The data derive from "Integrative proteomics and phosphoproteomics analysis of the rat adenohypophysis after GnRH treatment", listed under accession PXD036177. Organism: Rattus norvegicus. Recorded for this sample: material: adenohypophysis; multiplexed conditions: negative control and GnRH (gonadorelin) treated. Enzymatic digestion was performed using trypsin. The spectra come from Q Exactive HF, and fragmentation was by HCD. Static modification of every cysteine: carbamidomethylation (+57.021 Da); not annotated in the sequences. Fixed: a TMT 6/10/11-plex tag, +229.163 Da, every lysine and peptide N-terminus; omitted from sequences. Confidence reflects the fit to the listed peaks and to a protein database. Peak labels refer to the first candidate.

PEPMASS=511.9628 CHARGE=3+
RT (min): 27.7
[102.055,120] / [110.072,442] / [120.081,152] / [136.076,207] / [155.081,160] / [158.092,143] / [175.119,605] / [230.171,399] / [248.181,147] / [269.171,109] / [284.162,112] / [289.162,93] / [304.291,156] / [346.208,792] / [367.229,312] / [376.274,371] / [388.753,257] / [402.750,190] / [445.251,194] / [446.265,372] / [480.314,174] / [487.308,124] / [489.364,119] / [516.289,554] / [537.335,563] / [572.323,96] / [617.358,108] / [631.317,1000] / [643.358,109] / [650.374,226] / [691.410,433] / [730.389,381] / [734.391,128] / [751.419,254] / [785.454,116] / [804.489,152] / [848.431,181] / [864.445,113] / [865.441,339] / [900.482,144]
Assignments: 175.119 [y1 +R], 445.251 [y4 +AQA], 516.289 [y5 +A], 631.317 [y6 +D], 730.389 [y7 +V], 900.482 [y9 +GL], 367.229 [b1 +H], 480.314 [b2 +L], 537.335 [b3 +G], 269.171 [b3^2+], 691.410 [b5 +PG], 346.208 [b5^2+], 804.489 [b6 +L], 402.750 [b6^2+], 158.092 [y1-17], 155.081 [int GP], 110.072 [immonium H], 230.171 [cleaved tag]
Hits:
1. HLGPGLVDAAQAR (confidence 99%)
Modifications: only the fixed ones | Calculated monoisotopic mass: 1532.8626 Da